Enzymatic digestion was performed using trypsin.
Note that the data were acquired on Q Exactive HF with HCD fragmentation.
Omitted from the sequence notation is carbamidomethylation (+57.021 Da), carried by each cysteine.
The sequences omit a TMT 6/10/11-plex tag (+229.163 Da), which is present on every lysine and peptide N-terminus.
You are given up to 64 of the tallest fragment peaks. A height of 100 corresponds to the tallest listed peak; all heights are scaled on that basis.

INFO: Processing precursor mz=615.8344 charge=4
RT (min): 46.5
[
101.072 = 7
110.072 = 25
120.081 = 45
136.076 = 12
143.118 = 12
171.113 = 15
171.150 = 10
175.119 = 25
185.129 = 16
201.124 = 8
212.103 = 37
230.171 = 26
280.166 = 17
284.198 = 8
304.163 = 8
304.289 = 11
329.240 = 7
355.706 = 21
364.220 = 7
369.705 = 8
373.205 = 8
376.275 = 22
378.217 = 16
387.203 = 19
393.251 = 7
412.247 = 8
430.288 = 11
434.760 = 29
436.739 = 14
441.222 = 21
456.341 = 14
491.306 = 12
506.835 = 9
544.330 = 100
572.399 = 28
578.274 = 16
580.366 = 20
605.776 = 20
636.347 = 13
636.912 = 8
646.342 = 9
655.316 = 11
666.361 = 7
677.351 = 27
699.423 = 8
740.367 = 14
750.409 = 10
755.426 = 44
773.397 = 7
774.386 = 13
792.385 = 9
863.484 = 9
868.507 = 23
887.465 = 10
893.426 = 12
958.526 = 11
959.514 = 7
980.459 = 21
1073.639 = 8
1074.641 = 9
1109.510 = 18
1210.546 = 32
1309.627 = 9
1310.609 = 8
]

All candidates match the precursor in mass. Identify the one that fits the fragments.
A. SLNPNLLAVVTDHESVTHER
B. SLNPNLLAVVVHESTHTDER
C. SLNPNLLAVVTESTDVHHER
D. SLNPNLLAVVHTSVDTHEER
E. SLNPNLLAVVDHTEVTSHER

C, peptide SLNPNLLAVVTESTDVHHER.

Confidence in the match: near certain
Marked peaks: immonium H (110.072) | internal-AV-CO (143.118) | internal-AV (171.113) | y1 (175.119) | internal-LA (185.129) | internal-VT (201.124) | internal-NP (212.103) | tag ion (230.171) | internal-LAV (284.198) | y2 (304.163) | b2 (430.288) | y3 (441.222) | b3 (544.330) | y4 (578.274) | y10²⁺ (605.776) | y11²⁺ (655.316) | y5 (677.351) | y13²⁺ (740.367) | b5 (755.426) | y6 (792.385) | b6 (868.507) | y7 (893.426) | y8 (980.459) | y9 (1109.510) | y10 (1210.546) | y11 (1309.627)